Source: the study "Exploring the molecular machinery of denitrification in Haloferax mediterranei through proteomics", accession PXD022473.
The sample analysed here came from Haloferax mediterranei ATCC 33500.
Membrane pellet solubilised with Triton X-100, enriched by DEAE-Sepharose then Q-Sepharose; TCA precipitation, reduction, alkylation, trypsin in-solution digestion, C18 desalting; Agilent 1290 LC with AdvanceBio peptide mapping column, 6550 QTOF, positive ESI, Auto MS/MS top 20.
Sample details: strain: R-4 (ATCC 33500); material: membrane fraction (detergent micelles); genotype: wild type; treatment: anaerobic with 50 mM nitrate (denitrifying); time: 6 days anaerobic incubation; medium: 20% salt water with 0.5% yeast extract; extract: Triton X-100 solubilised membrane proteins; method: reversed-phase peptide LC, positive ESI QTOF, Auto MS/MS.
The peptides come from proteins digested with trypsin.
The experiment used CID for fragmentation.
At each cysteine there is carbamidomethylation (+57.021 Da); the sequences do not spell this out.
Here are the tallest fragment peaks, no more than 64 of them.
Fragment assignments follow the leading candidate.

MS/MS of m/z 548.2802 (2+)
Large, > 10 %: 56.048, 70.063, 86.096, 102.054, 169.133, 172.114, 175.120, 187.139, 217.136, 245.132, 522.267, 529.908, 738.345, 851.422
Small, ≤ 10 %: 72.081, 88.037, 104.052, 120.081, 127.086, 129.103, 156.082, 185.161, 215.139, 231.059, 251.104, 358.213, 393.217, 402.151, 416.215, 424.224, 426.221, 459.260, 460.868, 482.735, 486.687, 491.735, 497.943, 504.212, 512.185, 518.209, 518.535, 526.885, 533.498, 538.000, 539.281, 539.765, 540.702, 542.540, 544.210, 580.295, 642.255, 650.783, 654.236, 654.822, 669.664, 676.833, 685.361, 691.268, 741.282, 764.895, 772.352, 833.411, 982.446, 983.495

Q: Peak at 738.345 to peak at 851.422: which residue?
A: Peak-to-peak difference 113.077; matches leucine or isoleucine (L/I), residue mass 113.084.

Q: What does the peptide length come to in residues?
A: Number of residues: 9.

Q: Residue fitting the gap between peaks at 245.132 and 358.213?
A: Between the peaks lies a gap of 113.081, matching leucine or isoleucine (L/I), for which the residue mass is 113.084.

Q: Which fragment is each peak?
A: 86.10 [immonium L/I] | 102.05 [immonium E] | 104.05 [immonium M] | 120.08 [immonium F] | 175.12 [y1] | 215.14 [internal LT] | 217.14 [a2] | 245.13 [b2] | 358.21 [b3] | 393.22 [y3] | 426.22 [y7++] | 459.26 [b4] | 482.74 [y8-H2O++] | 491.74 [y8++] | 522.27 [y4] | 539.28 [p-H2O++] | 539.77 [p-NH3++] | 738.35 [y6] | 833.41 [y7-H2O] | 851.42 [y7]

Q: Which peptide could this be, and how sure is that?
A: LMLTDEAFR, 99%

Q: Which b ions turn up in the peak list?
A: b2, b3 and b4.